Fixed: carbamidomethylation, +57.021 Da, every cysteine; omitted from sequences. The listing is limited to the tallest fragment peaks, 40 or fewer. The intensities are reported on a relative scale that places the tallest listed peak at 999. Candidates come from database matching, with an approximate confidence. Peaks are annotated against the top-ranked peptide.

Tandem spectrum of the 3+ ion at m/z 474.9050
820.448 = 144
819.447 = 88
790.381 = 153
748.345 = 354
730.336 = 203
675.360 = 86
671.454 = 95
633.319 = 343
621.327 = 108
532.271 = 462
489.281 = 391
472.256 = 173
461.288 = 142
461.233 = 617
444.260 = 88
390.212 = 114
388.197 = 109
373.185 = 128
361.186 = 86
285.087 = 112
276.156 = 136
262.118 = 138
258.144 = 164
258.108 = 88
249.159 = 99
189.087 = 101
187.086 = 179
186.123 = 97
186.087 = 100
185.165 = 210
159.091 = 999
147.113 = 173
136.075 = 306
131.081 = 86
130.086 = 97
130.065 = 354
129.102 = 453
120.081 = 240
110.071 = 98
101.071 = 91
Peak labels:
147.113 y1
276.156 y2
461.233 y4
532.271 y5
633.319 y6
748.345 y7
390.212 b3
489.281 b4
675.360 b5
790.381 b6
129.102 y1-H2O
130.086 y1-NH3
258.144 y2-H2O
730.336 y7-H2O
373.185 b3-NH3
472.256 b4-NH3
461.288 a4
186.087 int(GQ)
258.108 int(QE)
262.118 int(FN)
361.186 int(FNV)
101.071 imm Q
120.081 imm F
159.091 imm W
Match: KFNVWDTAGQEK (confidence 0.99)
Elemental formula: C64H95N17O20 | Calculated monoisotopic mass: 1421.6939 Da | Precursor mass error: -0.5 ppm | Matched intensity: 72% | Cleavages seen: 8 of 11 | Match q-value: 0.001 | Protein match: GTP-binding nuclear protein Ran (RAN, P62826) | Position in protein: 60-71 | Organism: Homo sapiens | Neutral mass: 1421.693 Da | Residues whose order the peaks leave open: K1-N3, G9-Q10

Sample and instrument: The specimen is from Homo sapiens. Punch biopsies homogenised in liquid nitrogen, SDC lysis with TCEP/chloroacetamide, trypsin digestion, SDB-RPS StageTip cleanup; nano-LC on C18 column (55 min gradient), Q Exactive Plus DDA with HCD, label-free MaxQuant quantification. Cleaved with trypsin. Ions fragmented via HCD.